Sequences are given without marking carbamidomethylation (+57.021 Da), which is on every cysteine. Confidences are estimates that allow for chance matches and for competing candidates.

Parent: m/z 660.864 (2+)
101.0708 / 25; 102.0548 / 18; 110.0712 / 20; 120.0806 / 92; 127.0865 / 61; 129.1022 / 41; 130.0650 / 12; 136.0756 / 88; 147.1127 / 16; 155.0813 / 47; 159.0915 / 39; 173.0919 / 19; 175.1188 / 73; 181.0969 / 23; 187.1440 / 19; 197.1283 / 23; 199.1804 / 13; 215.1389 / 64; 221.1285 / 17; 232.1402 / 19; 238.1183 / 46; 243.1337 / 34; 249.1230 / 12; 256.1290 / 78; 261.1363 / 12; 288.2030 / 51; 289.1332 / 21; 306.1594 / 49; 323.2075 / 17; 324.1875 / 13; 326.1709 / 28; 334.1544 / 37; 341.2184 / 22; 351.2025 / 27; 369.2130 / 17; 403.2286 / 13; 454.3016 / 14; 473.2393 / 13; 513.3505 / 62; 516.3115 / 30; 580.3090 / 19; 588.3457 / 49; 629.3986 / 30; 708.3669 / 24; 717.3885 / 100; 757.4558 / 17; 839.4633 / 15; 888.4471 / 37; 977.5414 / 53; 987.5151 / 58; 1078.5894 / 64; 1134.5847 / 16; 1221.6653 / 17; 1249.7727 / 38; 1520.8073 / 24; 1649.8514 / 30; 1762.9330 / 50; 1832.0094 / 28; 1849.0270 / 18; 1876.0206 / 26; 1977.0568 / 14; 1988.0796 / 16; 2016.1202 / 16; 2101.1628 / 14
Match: ELTFLEAQITR, probability 98%
Modified residues: none
Elemental formula: C59H97N15O19
Calculated mass: 1319.7085 Da
Explained intensity: 29%
Bonds covered: 5 of 10
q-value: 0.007
Precursor neutral mass: 1319.713 Da
Labelled peaks:
Imm-Q: 101.0708
a1: 102.0548
Imm-F: 120.0806
y1: 175.1188
a2: 215.1389
b2: 243.1337
b3-18: 326.1709
b4-18: 473.2393
y5: 588.3457
y6: 717.3885
y8: 977.5414
y9: 1078.5894

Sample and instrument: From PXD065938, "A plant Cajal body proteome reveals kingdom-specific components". Species sampled: Nicotiana benthamiana. Enzymatic digestion was performed using trypsin. Fragment m/z values are singly charged equivalents where a charge could be assigned, and as recorded otherwise.